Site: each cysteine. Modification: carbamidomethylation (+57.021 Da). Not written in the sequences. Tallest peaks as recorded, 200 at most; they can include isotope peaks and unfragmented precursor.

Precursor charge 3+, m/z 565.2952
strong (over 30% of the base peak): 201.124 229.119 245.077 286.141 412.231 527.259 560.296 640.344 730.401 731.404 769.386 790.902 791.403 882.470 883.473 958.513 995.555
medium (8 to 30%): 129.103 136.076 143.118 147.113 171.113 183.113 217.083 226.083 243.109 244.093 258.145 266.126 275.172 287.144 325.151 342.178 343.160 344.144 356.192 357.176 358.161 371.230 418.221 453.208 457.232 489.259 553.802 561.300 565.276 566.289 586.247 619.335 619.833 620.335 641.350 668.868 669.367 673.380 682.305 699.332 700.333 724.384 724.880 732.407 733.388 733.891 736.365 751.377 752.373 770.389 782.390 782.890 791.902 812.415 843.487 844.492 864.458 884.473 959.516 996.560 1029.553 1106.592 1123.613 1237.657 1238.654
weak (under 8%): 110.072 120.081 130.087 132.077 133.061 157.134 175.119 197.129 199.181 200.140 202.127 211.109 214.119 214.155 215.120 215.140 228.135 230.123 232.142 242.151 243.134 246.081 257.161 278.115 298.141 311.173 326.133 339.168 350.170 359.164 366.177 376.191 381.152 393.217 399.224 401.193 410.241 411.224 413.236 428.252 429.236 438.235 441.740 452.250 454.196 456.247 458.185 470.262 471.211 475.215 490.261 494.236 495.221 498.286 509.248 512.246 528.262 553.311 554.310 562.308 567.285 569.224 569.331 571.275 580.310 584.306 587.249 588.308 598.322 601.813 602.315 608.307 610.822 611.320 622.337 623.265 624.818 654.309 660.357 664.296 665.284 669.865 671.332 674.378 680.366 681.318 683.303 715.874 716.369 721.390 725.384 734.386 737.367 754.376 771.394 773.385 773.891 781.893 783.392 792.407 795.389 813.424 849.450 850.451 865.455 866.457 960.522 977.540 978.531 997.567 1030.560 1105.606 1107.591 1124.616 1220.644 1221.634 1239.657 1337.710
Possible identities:
  IDQ[+0.9840]VNQLLELDHQK | high
Modifications: deamidation on Q3
Chemical formula: C73H120N20O26
Error: -2.6 ppm
Backbone bonds with an ion: 13 of 13
Protein: COP9 signalosome complex subunit 2 (COPS2, P61201)
Interpreted peaks: y_1 (147.113); y_2 (275.172); y_3 (412.231); y_4 (527.259); y_5 (640.344); y_6 (769.386); y_7 (882.470); y_7²⁺ (441.740); y_8 (995.555); y_8²⁺ (498.286); y_9 (1123.613); y_10 (1237.657); y_10²⁺ (619.335); y_11²⁺ (668.868); y_12²⁺ (733.388); y_12³⁺ (489.259); y_13²⁺ (790.902); b_2 (229.119); b_3 (358.161); b_4 (457.232); b_5 (571.275); b_6 (699.332); b_7 (812.415); y_1-H2O (129.103); y_1-NH3 (130.087); y_2-H2O (257.161); y_2-NH3 (258.145); y_4-H2O (509.248); y_5-H2O (622.337); y_6-H2O (751.377); y_6-H2O²⁺ (376.191); y_7-H2O (864.458); y_8-H2O (977.540); y_8-NH3 (978.531); y_9-H2O (1105.606); y_9-NH3 (1106.592); y_9-H2O²⁺ (553.311); y_9-NH3²⁺ (553.802); y_10-NH3²⁺ (610.822); y_11-NH3²⁺ (660.357); y_12-H2O²⁺ (724.384); y_12-NH3²⁺ (724.880); y_13-H2O²⁺ (781.893); y_13-NH3²⁺ (782.390); b_2-H2O (211.109); b_6-H2O (681.318); b_6-NH3 (682.305); b_7-NH3 (795.389); a_2 (201.124); a_4 (429.236); int. VN (214.119); int. QL-CO (214.155); int. LE-CO (215.140); int. DQ[+0.9840]-CO (217.083); int. QL (242.151); int. NQ (243.109); int. LE (243.134); int. DQ[+0.9840] (245.077); int. HQ (266.126); int. VNQ (342.178); int. Q[+0.9840]VN (343.160); int. DQ[+0.9840]V (344.144); int. NQL (356.192); int. LDH (366.177); int. DHQ (381.152); int. LDHQ (494.236); int. ELDH (495.221); imm. H (110.072); a_2+i (202.127); b_2+i (230.123); int. DQ[+0.9840]+i (246.081); b_3+i (359.164); y_3+i (413.236); y_4+i (528.262); y_10-NH3²⁺+i (611.320); y_10²⁺+i (619.833); y_10²⁺+2i (620.335); y_5+i (641.350); y_11²⁺+i (669.367); y_11²⁺+2i (669.865); b_6-NH3+i (683.303); b_6+i (700.333); y_12-NH3²⁺+i (725.384); y_12²⁺+i (733.891); y_12²⁺+2i (734.386); y_6+i (770.389); y_6+2i (771.394); y_13-NH3²⁺+i (782.890); y_13-NH3²⁺+2i (783.392); y_13²⁺+i (791.403); y_13²⁺+2i (791.902); y_13²⁺+3i (792.407); b_7+i (813.424); y_7-H2O+i (865.455); y_7-H2O+2i (866.457); y_7+i (883.473); y_7+2i (884.473); y_8+i (996.560); y_8+2i (997.567); y_9-NH3+i (1107.591); y_9+i (1124.616); y_10+i (1238.654); y_10+2i (1239.657)

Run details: The specimen is from Homo sapiens. Protease: trypsin. Fragmentation: HCD.